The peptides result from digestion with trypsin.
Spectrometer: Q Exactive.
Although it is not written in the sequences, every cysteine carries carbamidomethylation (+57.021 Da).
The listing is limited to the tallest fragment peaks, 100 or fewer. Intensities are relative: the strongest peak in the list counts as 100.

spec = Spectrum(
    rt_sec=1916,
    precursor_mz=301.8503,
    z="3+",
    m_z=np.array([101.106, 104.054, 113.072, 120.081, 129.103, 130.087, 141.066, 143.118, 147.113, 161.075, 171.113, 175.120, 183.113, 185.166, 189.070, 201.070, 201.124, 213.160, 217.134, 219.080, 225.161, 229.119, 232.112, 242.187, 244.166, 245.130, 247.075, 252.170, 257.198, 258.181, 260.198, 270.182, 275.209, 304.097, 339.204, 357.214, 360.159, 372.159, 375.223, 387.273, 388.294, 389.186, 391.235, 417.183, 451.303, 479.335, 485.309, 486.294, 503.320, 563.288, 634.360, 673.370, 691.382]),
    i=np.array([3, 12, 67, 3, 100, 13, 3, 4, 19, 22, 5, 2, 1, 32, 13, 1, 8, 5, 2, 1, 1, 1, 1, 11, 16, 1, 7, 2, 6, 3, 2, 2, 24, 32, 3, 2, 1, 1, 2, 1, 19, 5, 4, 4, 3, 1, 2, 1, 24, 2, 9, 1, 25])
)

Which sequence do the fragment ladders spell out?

A neutral mass of 902.529 Da follows from the precursor at m/z 301.8503 with charge 3+.

y series from the C-terminal end, starting value H2O + H+ (19.018):
y1 147.113: +128.095 = K
y2 275.209: +128.096 = K
y3 388.294: +113.085 = L/I
y4 503.320: +115.026 = D
y5 634.360: +131.040 = M
y6 691.382: +57.022 = G
End of the y ladder to MH+: 212.15 = tentatively L/I + V, order unknown

The b-ion series, read from the N-terminus, with a start of 1.007 (one proton):
b2 213.160: +212.153 = tentatively L/I + V, order unknown
b3 270.182: +57.022 = G

Putting the steps together: (212.153 Da)GMDLKK. This is not a full sequence. Read L as L or I.

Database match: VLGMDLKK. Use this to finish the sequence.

The gap of 212.153 is VL, calculated 212.152.
Calculated mass 902.526 Da; observed 902.529 Da.

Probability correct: 0.99
Assigned peaks:
147.11,y1
275.21,y2
388.29,y3
503.32,y4
634.36,y5
691.38,y6
213.16,b2
270.18,b3
129.10,y1-H2O
130.09,y1-NH3
257.20,y2-H2O
258.18,y2-NH3
485.31,y4-H2O
486.29,y4-NH3
673.37,y6-H2O
252.17,b3-H2O
185.17,a2
242.19,a3
304.10,int GMD
357.21,int DLK
360.16,int MDL
417.18,int LGMD
104.05,immonium M